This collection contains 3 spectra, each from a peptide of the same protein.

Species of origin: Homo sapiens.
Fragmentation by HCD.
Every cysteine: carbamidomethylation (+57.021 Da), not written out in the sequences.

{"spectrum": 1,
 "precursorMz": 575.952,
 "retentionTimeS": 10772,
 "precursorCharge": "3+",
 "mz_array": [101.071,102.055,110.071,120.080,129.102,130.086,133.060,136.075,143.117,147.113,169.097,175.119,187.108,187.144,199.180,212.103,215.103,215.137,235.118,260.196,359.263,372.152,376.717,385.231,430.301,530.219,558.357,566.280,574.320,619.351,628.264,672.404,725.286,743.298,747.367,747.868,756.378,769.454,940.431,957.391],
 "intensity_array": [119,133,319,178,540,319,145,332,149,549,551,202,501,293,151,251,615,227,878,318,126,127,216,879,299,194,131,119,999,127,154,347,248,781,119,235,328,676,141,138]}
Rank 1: VDPHTYEDPNQAVLK
ID confidence: firm
Fragment matches:
ion	m/z
imm Q	101.071
imm E	102.055
imm H	110.071
y1-H2O	129.102
y1-NH3	130.086
imm Y	136.075
y1	147.113
a2	187.108
internal-PN	212.103
b2	215.103
internal-PH	235.118
y2	260.196
y3	359.263
y7-NH3(2+)	376.717
y7(2+)	385.231
y4	430.301
y5	558.357
y6	672.404
internal-PHTYED	743.298
y13-H2O(2+)	747.367
y13-NH3(2+)	747.868
y13(2+)	756.378
y7	769.454
b8	957.391

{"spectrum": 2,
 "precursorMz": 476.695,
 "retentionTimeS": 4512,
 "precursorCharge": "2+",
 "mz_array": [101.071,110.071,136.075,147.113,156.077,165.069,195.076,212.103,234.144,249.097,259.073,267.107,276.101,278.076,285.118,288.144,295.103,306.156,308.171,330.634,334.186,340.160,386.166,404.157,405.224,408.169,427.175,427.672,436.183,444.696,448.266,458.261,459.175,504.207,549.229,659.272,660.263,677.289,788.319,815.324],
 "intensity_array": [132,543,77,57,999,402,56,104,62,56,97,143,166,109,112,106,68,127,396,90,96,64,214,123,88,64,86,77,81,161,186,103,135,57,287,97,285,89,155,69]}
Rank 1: M(ox)QQYTEH
ID confidence: firm
Fragment matches:
ion	m/z
imm Q	101.071
imm H	110.071
imm Y	136.075
y1	156.077
b2-CH4SO	212.103
b2-NH3	259.073
y2-H2O	267.107
b2	276.101
y2	285.118
y5-NH3(2+)	330.634
b3-CH4SO	340.160
y3	386.166
b3	404.157
precursor-CH4SO(2+)	444.696
y4	549.229
y5-H2O	659.272
y5-NH3	660.263
y5	677.289
y6-NH3	788.319

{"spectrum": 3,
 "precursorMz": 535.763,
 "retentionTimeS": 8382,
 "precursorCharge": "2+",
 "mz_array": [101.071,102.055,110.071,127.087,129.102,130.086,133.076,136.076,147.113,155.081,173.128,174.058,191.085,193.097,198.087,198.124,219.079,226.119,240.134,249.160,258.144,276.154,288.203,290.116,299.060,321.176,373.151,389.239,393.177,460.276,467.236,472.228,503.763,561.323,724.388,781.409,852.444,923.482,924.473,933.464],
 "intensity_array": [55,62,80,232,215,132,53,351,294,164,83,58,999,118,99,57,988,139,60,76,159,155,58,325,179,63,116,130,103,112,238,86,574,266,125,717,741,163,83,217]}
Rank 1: M(ox)AAGYTAIEK
ID confidence: firm
Fragment matches:
ion	m/z
imm E	102.055
y1-H2O	129.102
y1-NH3	130.086
imm Y	136.076
y1	147.113
b2-CH4SO	155.081
a2	191.085
b2	219.079
b3-CH4SO	226.119
y2-H2O	258.144
y2	276.154
b3	290.116
y3	389.239
internal-AGYT	393.177
y4	460.276
precursor-CH4SO(2+)	503.763
y5	561.323
y6	724.388
y7	781.409
y8	852.444
y9	923.482

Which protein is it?
Ephrin type-A receptor 2 (EPHA2, P29317).

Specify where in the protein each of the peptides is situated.
VDPHTYEDPNQAVLK (589-603), MQQYTEH (918-924), MAAGYTAIEK (926-935).

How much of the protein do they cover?
The coverage comes to 32 of 976 residues, or 3%.